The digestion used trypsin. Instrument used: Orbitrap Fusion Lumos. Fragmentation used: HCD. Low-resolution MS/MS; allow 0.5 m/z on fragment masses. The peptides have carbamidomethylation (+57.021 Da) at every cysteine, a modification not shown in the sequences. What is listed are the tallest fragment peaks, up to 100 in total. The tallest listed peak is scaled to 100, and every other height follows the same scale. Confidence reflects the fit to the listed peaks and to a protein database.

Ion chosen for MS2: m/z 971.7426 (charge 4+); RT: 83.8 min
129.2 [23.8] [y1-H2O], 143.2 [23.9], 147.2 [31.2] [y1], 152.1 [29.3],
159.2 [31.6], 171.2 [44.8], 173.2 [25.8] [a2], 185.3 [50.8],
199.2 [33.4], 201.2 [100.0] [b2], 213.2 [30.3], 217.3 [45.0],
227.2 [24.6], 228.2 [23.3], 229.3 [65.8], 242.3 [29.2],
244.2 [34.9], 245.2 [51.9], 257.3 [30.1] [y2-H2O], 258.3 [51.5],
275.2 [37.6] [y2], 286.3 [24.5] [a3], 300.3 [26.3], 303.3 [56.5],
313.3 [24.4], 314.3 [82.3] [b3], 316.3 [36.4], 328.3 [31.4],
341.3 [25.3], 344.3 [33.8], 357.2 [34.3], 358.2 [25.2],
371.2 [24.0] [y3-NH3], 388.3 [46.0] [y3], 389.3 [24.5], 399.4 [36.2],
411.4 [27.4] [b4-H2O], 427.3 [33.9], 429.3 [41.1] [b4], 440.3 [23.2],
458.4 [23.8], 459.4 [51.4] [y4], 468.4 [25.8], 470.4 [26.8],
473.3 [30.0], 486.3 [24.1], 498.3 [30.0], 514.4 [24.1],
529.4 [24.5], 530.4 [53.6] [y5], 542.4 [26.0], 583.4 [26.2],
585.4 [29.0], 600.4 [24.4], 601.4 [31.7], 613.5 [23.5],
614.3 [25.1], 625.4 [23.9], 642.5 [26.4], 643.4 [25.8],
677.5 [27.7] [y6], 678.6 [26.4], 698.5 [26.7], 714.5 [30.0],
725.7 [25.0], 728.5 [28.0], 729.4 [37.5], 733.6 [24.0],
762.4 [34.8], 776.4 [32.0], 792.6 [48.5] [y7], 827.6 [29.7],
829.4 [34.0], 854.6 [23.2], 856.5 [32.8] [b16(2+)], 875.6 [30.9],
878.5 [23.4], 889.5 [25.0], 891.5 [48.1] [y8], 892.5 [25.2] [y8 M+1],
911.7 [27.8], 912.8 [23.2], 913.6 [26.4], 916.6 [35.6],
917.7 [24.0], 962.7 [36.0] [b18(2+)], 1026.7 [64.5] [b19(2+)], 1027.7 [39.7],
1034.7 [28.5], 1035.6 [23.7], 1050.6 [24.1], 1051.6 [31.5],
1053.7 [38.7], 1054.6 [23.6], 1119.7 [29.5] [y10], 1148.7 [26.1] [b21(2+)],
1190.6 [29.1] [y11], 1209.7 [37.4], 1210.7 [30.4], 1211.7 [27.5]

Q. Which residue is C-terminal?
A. K, lysine.

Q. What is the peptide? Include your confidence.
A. ISLDEAMASGHVKEQDLVQPFVEGLADIVDM[+15.9949]AAIQK (0.99)

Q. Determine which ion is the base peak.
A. m/z 201.2 corresponds to b2, i.e. the first 2 residues (IS), charge 1+.

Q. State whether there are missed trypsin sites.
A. Missed cleavage count: 1; located after K13.

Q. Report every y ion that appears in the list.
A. y1, y2, y3, y4, y5, y6, y7, y8, y10 and y11.